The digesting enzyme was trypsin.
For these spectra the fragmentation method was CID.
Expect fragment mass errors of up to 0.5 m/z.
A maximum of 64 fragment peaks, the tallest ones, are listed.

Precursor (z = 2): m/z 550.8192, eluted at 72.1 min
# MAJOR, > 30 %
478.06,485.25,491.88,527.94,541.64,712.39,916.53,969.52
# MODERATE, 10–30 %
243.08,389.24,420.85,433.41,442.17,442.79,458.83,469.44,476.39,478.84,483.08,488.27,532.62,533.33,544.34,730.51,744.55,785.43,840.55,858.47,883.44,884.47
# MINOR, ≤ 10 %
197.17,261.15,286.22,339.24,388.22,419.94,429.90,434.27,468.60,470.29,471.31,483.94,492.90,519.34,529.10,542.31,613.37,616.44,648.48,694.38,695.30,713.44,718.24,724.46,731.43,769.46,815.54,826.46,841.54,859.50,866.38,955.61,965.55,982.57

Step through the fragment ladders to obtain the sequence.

The 2+ precursor ion, m/z 550.8192, has neutral mass 1099.624 Da.

y ladder, read from the C-terminal end, beginning with water plus a proton (19.018):
y2 261.15: +242.13 = perhaps E + L/I, or K/Q + N (order unknown)
y3 389.24: +128.09 = K/Q
y4 488.27: +99.03 = V
y5 616.44: +128.17 = K/Q
y6 744.55: +128.11 = K/Q
y7 815.54: +70.99 = A
y8 916.53: +100.99 = T
MH+ - last y ion: 184.10 = perhaps A + L/I, or P + S (order unknown)

b series (read from the N-terminus; start 1.007, a proton):
b(n) 286.22: +285.21 = perhaps E + R, or V + W (order unknown)
b(n) 485.25: +199.03 = perhaps A + K/Q (order unknown)
b(n) 613.37: +128.12 = K/Q
b(n) 712.39: +99.02 = V
b(n) 840.55: +128.16 = K/Q
b(n) 969.52: +128.97 = E
The last b ion falls 113.10 short of MH+ minus water, which corresponds to L/I

These steps get as far as <gap 184.10>TA(K/Q)(K/Q)V(K/Q)EL, leaving the gaps open. I and L are not distinguished.

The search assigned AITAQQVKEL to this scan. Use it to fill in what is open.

Gap 184.10 -> AI (184.121)
Peptide mass: 1099.624 Da (calculated).

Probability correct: 99%
Marked peaks:
m/z 261.15: y2 +EL
m/z 389.24: y3 +K
m/z 488.27: y4 +V
m/z 616.44: y5 +Q
m/z 744.55: y6 +Q
m/z 815.54: y7 +A
m/z 916.53: y8 +T
m/z 458.83: y8²⁺
m/z 286.22: b3 +AIT
m/z 485.25: b5 +AQ
m/z 613.37: b6 +Q
m/z 712.39: b7 +V
m/z 840.55: b8 +K
m/z 420.85: b8²⁺
m/z 969.52: b9 +E
m/z 243.08: y2-H2O
m/z 471.31: y4-NH3
m/z 339.24: b4-H2O
m/z 694.38: b7-H2O
m/z 541.64: precursor-H2O²⁺
m/z 713.44: b7+i
m/z 841.54: b8+i